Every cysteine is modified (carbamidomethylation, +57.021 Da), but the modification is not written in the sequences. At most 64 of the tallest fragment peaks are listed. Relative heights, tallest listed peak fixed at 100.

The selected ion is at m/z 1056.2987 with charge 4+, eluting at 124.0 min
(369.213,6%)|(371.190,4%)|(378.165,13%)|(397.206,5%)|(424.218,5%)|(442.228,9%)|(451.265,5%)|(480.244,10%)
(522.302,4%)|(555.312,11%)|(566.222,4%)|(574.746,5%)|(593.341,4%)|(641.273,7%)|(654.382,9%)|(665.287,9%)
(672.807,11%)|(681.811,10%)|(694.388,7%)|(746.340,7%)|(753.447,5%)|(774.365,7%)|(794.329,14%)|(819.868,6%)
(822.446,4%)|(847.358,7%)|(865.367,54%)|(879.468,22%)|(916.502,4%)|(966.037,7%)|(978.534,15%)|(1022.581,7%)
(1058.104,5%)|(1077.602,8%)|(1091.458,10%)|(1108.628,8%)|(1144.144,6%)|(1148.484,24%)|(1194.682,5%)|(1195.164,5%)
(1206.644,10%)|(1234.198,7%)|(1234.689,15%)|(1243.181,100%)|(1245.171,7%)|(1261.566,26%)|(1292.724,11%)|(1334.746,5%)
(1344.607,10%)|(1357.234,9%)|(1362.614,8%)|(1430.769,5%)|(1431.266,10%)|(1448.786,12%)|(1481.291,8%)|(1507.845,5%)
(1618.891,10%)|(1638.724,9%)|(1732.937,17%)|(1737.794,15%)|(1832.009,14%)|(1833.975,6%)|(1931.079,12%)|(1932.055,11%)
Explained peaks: 369.213 internal VPTA | 371.190 internal PTAT | 378.165 internal TFE | 397.206 internal VEAP | 442.228 internal PTATA | 451.265 y3 | 522.302 y4 | 555.312 internal PTATAI | 566.222 b5 | 574.746 b11²⁺ | 593.341 y5 | 641.273 internal PDEVEA | 665.287 b6 | 672.807 b13-H2O²⁺ | 681.811 b13²⁺ | 694.388 y6 | 746.340 b14-H2O²⁺ | 794.329 b7 | 819.868 b15²⁺ | 822.446 y7 | 847.358 b8-H2O | 865.367 b8 | 879.468 y8 | 916.502 y17²⁺ | 966.037 y18²⁺ | 978.534 y9 | 1022.581 y19²⁺ | 1058.104 y20²⁺ | 1077.602 y10 | 1091.458 b10 | 1108.628 y21²⁺ | 1144.144 y22²⁺ | 1148.484 b11 | 1206.644 y11 | 1234.198 y24-H2O²⁺ | 1234.689 y24-NH3²⁺ | 1243.181 y24²⁺ | 1261.566 b12 | 1292.724 y25²⁺ | 1334.746 y12 | 1344.607 b13-H2O | 1357.234 y26²⁺ | 1362.614 b13 | 1430.769 y27²⁺ | 1431.266 y27²⁺ 13C | 1448.786 y13 | 1481.291 y28²⁺ | 1618.891 y15 | 1638.724 b15 | 1732.937 y16 | 1737.794 b16 | 1832.009 y17 | 1931.079 y18
ID: SHPDEVEAPEGITFEVPTATAIVVNGINKEVVGQTAAYIR
Confidence: 99%
Mods: none
Calculated monoisotopic mass: 4221.1594 Da
Error: +1.5 ppm
Cleavages seen: 30 of 39
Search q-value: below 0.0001
Protein's organism: Streptococcus mutans
Precursor neutral mass: 4221.166 Da

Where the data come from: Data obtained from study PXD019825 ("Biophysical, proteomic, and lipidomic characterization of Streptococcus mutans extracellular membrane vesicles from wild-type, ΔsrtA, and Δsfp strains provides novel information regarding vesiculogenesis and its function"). Source organism: Streptococcus mutans serotype C. Sample details: material: cytoplasmic membrane; medium: Terleckyj defined medium; genotype: srtA deletion. enzyme=trypsin. Instrument of acquisition: Q Exactive HF.